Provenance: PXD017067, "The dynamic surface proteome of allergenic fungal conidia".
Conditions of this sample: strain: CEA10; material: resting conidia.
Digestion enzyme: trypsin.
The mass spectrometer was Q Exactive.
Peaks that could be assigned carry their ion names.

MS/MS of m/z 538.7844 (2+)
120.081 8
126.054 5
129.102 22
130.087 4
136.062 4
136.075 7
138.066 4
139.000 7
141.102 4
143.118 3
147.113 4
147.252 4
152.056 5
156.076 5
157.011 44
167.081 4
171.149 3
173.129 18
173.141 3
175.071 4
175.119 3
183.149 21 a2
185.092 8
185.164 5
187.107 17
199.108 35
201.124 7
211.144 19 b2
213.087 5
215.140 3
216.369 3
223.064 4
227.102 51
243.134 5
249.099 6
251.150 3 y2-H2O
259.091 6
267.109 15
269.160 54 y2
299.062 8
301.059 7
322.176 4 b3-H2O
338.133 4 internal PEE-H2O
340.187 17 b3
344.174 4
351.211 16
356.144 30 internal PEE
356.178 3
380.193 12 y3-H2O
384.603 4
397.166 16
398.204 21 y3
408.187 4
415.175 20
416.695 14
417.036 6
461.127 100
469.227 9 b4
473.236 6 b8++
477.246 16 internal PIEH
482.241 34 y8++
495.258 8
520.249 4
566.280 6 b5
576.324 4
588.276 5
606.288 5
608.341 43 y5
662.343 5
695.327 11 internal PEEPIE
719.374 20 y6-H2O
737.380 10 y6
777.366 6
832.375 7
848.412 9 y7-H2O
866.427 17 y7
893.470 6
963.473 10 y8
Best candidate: LPEEPIEHI (99%)
Elemental formula: C49H77N11O16
Calculated monoisotopic mass: 1075.5550 Da
Matched intensity: 39%
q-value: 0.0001
Source protein: Nucleotide-sugar transporter, putative (AFUA_1G06050, Q4WJG5)
Residues: 427-435